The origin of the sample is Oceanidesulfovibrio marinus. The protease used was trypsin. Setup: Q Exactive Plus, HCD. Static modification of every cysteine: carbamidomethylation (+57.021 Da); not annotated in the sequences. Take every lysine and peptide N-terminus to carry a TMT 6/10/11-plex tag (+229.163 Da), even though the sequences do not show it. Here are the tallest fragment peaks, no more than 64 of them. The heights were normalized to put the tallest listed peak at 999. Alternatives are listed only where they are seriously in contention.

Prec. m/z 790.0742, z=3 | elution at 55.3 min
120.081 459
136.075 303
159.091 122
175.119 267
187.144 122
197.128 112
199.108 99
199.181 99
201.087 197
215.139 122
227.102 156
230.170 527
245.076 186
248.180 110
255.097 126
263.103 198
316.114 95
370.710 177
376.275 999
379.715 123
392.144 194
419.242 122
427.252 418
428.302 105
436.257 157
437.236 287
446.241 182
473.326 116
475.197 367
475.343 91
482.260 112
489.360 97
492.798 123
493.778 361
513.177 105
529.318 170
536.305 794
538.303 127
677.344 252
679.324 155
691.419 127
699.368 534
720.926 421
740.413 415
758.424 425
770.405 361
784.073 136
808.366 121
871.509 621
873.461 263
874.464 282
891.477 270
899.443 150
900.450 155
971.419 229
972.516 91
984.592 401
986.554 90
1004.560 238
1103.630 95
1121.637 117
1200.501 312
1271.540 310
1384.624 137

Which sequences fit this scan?
AIN[Deamidated]GATILIANDYEMEMIR [fairly high, 95%]

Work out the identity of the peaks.
175.12 = y1; 419.24 = y3; 679.32 = y5; 808.37 = y6; 1200.50 = y9; 1271.54 = y10; 1384.62 = y11; 529.32 = b3; 758.42 = b6; 871.51 = b7; 984.59 = b8; 740.41 = b6-H2O; 784.07 = prec-H2O³⁺; 136.08 = immonium Y; 230.17 = intact tag

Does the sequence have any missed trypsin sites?
None present.

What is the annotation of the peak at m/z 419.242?
The peak at m/z 419.242 is y3: the last 3 residues (MIR), charge 1+.

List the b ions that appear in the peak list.
b3, b6, b7 and b8.